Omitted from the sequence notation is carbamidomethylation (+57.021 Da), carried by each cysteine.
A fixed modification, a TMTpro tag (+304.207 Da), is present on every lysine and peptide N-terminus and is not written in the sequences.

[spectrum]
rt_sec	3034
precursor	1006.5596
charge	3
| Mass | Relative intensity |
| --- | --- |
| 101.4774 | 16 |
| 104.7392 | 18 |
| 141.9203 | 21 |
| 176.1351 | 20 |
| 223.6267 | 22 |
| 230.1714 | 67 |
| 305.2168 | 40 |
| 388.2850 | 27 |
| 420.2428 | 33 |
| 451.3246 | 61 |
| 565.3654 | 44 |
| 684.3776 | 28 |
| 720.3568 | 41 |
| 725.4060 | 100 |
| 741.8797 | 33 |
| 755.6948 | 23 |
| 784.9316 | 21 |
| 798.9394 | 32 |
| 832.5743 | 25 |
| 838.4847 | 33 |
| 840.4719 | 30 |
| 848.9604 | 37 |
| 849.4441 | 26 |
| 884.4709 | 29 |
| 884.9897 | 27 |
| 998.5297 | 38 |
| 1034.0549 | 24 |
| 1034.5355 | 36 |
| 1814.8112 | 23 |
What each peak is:
y_1	451.32
y_2	565.37
y_3	725.41
y_4	838.48
b_1	420.24
b_4	720.36
b_8²⁺	741.88
b_10²⁺	848.96
b_11²⁺	884.47
b_13²⁺	998.53
b_14²⁺	1034.05
tag ion	305.22
Top hit: DANDKNESLTALDALICNK, 99%
Modifications: only the fixed ones
Chemical formula: C110[13C]21H220N28[15N]6O43S
Calculated monoisotopic mass: 3016.6321 Da
Error: +8.2 ppm
Explained intensity: 52%
Cleavages seen: 11 of 18
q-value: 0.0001
Protein match: Plexin-C1 (Plxnc1, Q9QZC2)
Location: 1051-1069
Precursor neutral mass: 3016.657 Da

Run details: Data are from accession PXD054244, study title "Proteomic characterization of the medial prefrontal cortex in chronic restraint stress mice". The biological source of the sample is Mus musculus. Sample conditions: material: medial prefrontal cortex. Digestion enzyme: trypsin. The data come from Orbitrap Fusion Lumos.